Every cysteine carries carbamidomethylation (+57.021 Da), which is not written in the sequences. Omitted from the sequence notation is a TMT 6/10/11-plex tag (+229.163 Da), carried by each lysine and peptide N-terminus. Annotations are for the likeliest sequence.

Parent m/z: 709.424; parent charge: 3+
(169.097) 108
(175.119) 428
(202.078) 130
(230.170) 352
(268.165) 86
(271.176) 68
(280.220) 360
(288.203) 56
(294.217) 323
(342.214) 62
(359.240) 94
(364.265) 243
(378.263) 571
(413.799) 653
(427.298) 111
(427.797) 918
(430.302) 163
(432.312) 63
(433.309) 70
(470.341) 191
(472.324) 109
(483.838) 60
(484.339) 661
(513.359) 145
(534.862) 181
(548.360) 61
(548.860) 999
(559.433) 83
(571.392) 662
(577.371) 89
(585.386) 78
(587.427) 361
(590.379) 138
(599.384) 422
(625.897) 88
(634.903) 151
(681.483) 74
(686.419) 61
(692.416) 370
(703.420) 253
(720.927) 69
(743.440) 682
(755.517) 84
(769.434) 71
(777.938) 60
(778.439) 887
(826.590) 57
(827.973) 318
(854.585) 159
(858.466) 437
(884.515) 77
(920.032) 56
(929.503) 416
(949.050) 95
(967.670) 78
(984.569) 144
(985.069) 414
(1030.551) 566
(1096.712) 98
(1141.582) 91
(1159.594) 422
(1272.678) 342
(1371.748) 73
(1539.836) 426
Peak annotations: 175.119 y1, 288.203 y2, 359.240 y3, 472.324 y4, 571.392 y5, 686.419 y6, 743.440 y7, 858.466 y8, 929.503 y9, 1030.551 y10, 1159.594 y11, 1272.678 y12, 1371.748 y13, 1539.836 y15, 587.427 b1, 294.217 b1^2, 755.517 b3, 378.263 b3^2, 854.585 b4, 427.797 b4^2, 967.670 b5, 484.339 b5^2, 1096.712 b6, 548.860 b6^2, 599.384 b7^2, 634.903 b8^2, 692.416 b9^2, 720.927 b10^2, 778.439 b11^2, 827.973 b12^2, 884.515 b13^2, 920.032 b14^2, 271.176 y2-17, 342.214 y3-17, 1141.582 y11-18, 590.379 b7-18^2, 625.897 b8-18^2, 769.434 b11-18^2, 559.433 a1, 826.590 a4, 703.420 precursor-18^3, 169.097 int. PA, 268.165 int. PAV, 230.170 intact tag
Putative peptide: KPAVLETADGDVIAIR (confidence 99%)
Modified residues: only the fixed ones | Elemental formula: C89[13C]8H166N22[15N]2O28 | Matched intensity: 79% | Backbone bonds with an ion: 14 of 15 | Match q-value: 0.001 | From protein: Dihydrolipoamide acetyltransferase component of pyruvate dehydrogenase complex (EG352_04380, A0AAD0YYC0)

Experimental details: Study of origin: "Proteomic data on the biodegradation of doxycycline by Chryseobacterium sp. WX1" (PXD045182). Origin (species): Chryseobacterium sp. P567. Proteolysis: trypsin. These are HCD spectra acquired on Orbitrap Exploris 480.